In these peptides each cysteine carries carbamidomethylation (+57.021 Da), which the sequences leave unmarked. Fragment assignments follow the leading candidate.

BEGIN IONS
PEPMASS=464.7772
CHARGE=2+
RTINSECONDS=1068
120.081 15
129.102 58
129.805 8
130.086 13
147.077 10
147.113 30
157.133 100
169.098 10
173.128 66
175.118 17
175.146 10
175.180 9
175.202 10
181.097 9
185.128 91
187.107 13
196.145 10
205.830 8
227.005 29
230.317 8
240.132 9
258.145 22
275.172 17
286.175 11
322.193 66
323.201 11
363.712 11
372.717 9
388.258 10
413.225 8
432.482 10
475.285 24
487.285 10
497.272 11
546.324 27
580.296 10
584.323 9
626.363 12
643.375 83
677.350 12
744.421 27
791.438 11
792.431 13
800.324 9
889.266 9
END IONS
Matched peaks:
129.102	y1-H2O
130.086	y1-NH3
147.113	y1
157.133	a2
169.098	int. PA
185.128	b2
258.145	y2-NH3
275.172	y2
286.175	b3
322.193	y6²⁺
363.712	y7-H2O²⁺
372.717	y7²⁺
388.258	y3
475.285	y4
497.272	int. PASLQ
546.324	y5
643.375	y6
744.421	y7
What it could be: {"ALTPASLQK": 0.99}
Calculated mass: 927.5389 Da
Mass error: +1.0 ppm
Neutral mass: 927.540 Da
Order not shown by the fragments: A1-L2

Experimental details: Taxon: Homo sapiens. The sample: treatment: bait: KAT6A-P300 fusion. Proteolytic enzyme: trypsin. Acquisition details: instrument Orbitrap Exploris 480, fragmentation HCD.